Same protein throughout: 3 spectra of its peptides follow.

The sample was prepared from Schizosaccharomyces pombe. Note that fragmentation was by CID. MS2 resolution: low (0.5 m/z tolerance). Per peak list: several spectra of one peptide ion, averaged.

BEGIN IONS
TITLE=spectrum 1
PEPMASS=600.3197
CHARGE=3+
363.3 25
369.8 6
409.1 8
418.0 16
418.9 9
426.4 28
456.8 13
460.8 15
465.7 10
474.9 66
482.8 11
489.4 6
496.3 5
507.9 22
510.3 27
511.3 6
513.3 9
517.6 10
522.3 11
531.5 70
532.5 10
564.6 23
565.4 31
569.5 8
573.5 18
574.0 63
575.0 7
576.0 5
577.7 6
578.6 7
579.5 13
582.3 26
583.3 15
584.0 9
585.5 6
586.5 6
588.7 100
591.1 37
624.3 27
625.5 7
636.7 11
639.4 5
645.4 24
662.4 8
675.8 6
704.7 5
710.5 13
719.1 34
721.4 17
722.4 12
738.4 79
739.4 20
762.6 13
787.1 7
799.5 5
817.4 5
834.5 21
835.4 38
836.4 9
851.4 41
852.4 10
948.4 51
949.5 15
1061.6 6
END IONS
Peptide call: STGHIPELIINNFSTR (firm, 99%)
Peaks accounted for:
y3 363.3
y6++ 369.8
y7++ 426.4
b9-H2O++ 465.7
b9++ 474.9
y8++ 482.8
b5 496.3
y4 510.3
y4 M+1 511.3
b10-H2O++ 522.3
b10++ 531.5
b11-H2O++ 579.5
b11++ 588.7
y5 624.3
b12++ 645.4
b13++ 719.1
y6 738.4
y6 M+1 739.4
b14++ 762.6
b8-H2O 817.4
b8 835.4
b8 M+1 836.4
y7 851.4
y7 M+1 852.4
b9 948.4
b9 M+1 949.5
b10 1061.6

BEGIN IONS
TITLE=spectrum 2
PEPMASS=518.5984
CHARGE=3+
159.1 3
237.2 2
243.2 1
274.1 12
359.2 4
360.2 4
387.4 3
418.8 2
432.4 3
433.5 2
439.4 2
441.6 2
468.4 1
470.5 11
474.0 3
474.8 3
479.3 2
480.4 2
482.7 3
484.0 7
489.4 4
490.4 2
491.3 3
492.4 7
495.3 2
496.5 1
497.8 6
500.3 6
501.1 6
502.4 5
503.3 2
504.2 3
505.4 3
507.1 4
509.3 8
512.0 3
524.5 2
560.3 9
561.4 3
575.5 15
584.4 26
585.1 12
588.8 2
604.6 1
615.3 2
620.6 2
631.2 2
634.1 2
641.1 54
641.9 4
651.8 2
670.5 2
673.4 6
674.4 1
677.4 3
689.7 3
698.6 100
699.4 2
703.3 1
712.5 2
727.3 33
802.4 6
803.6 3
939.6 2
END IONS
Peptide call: TGDIEVHEIAEAAAK (firm, 99%)
Peaks accounted for:
b2 159.1
b3 274.1
a4 359.2
y9++ 470.5
b9++ 497.8
y6 560.3
y6 M+1 561.4
y11-H2O++ 575.5
y11++ 584.4
y12++ 641.1
y7 673.4
y7 M+1 674.4
y13++ 698.6
y14++ 727.3
y8 802.4
y8 M+1 803.6
y9 939.6

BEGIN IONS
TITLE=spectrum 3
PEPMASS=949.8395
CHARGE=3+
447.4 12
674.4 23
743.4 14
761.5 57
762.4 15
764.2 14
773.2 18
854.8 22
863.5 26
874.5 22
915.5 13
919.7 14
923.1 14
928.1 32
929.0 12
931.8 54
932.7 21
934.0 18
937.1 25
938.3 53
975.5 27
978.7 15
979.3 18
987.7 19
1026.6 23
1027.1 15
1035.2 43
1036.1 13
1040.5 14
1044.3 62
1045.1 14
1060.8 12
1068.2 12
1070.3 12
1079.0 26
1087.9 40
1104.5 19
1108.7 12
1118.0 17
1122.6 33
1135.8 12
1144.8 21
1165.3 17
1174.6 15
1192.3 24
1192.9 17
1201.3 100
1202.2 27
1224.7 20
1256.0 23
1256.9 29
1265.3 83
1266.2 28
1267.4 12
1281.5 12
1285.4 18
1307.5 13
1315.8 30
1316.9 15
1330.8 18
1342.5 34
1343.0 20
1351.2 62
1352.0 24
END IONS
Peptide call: TNALTLVHLPNGPSFYFTLSNLQTAK (firm, 99%)
Peaks accounted for:
y4 447.4
y6 674.4
y7-H2O 743.4
y7 761.5
y7 M+1 762.4
b16++ 863.5
y8 874.5
b17-H2O++ 928.1
b17++ 937.1
y9 975.5
b18-H2O++ 978.7
b18++ 987.7
b19-H2O++ 1035.2
b19++ 1044.3
b10 1060.8
y19++ 1068.2
b20++ 1087.9
y20++ 1118.0
y10 1122.6
b21-H2O++ 1135.8
b21++ 1144.8
b11 or y21++ 1174.6
b22-H2O++ 1192.3
b22++ 1201.3
y22++ 1224.7
b23++ 1265.3
y23++ 1281.5
b24++ 1315.8
b25++ 1351.2

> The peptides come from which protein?
Brix domain-containing protein C4F8.04 (SPAC4F8.04, O14180).

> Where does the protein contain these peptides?
TGDIEVHEIAEAAAK (128-142), TNALTLVHLPNGPSFYFTLSNLQTAK (158-183), STGHIPELIINNFSTR (191-206).

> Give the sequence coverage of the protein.
57 of 306 residues (19%).